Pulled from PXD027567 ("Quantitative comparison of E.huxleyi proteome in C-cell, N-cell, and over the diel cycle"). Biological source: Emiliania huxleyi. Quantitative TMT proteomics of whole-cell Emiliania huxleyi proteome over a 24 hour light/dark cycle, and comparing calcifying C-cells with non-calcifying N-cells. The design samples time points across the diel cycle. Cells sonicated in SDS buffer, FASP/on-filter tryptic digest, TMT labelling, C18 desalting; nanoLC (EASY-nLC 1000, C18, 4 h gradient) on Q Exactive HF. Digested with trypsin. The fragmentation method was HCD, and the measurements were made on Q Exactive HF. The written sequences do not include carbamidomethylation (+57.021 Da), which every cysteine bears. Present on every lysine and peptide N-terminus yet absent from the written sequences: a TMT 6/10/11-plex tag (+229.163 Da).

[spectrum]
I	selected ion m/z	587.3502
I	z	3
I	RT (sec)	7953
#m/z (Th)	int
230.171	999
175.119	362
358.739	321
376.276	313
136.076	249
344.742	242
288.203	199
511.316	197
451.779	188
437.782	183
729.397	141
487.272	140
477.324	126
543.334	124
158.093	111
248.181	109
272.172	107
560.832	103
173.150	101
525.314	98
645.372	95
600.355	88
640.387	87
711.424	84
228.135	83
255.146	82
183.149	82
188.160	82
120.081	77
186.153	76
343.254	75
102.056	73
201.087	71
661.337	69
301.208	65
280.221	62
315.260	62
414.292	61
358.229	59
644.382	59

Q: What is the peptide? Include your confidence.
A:
  KEWFAYTK [0.99]

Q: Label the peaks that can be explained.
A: 376.28 y(1); 477.32 y(2); 640.39 y(3); 711.42 y(4); 358.74 b(2)++; 451.78 b(3)++; 525.31 b(4)++; 560.83 b(5)++; 102.06 E immonium; 120.08 F immonium; 136.08 Y immonium; 230.17 whole tag